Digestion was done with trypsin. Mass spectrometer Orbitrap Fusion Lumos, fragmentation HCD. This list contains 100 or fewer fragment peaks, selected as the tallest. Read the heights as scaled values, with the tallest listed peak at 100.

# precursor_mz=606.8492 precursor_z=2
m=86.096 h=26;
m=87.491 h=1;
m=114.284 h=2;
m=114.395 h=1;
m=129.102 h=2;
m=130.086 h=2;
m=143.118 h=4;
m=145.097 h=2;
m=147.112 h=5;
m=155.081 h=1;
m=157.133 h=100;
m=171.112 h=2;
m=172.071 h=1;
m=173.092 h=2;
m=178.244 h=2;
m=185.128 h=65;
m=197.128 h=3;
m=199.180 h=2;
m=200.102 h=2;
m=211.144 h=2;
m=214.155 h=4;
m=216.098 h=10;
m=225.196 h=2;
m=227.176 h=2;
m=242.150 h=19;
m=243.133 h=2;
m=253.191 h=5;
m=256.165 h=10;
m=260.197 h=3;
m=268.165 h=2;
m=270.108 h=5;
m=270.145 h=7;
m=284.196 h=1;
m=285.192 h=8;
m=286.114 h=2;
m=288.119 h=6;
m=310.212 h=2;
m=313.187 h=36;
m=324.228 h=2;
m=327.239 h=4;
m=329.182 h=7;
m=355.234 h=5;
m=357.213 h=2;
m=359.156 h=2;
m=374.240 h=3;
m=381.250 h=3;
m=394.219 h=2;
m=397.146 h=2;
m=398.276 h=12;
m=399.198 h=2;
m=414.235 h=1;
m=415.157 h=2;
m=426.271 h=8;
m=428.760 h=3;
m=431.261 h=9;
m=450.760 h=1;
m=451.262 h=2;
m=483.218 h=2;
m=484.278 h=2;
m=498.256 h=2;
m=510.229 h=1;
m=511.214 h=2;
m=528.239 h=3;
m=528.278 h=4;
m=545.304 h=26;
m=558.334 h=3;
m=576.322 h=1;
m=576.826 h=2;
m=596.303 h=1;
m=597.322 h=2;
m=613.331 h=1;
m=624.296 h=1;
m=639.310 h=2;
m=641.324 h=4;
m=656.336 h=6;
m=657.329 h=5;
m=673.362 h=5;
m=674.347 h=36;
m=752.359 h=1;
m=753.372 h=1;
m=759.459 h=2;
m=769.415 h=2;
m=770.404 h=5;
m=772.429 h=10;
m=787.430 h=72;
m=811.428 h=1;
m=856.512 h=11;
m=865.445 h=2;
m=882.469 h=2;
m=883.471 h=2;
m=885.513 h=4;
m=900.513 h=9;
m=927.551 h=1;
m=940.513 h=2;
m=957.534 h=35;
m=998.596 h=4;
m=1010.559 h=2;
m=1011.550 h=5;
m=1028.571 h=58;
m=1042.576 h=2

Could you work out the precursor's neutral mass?
First m/z − 1.00728, then × 2: 1211.684 Da.

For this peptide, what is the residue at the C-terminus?
Lysine, written K.

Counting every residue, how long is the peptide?
A total of 12 residues.

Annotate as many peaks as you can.
y1+ at 147.112 | y2+ at 260.197 | y3+ at 374.240 | y4+ at 431.261 | y5+ at 545.304 | y6+ at 674.347 | y7+ at 787.430 | y7++ at 394.219 | y8+ at 900.513 | y8++ at 450.760 | y9+ at 957.534 | y10+ at 1028.571 | b2+ at 185.128 | b3+ at 256.165 | b4+ at 313.187 | b5+ at 426.271 | y1-H2O+ at 129.102 | y1-NH3+ at 130.086 | y3-NH3+ at 357.213 | y4-NH3+ at 414.235 | y5-NH3+ at 528.278 | y6-H2O+ at 656.336 | y7-H2O+ at 769.415 | y7-NH3+ at 770.404 | y9-NH3+ at 940.513 | y10-H2O+ at 1010.559 | y10-NH3+ at 1011.550 | a2+ at 157.133 | a4+ at 285.192 | a5+ at 398.276 | internal GI-CO at 143.118 | internal GI at 171.112 | internal NG at 172.071 | internal IL-CO at 199.180 | internal IL at 227.176 | internal IAG at 242.150 | internal LE at 243.133 | internal GIL at 284.196 | internal NGN at 286.114 | internal IAGI at 355.234 | internal NGNL at 399.198 | internal ENGN at 415.157 | immonium L/I at 86.096

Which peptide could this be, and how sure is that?
1) AIAGILENGNLK (almost certain)

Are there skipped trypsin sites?
Count: 0.

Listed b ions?
b2, b3, b4 and b5.

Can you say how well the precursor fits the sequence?
Calculation gives m/z 606.8510, hence an error of -2.9 ppm.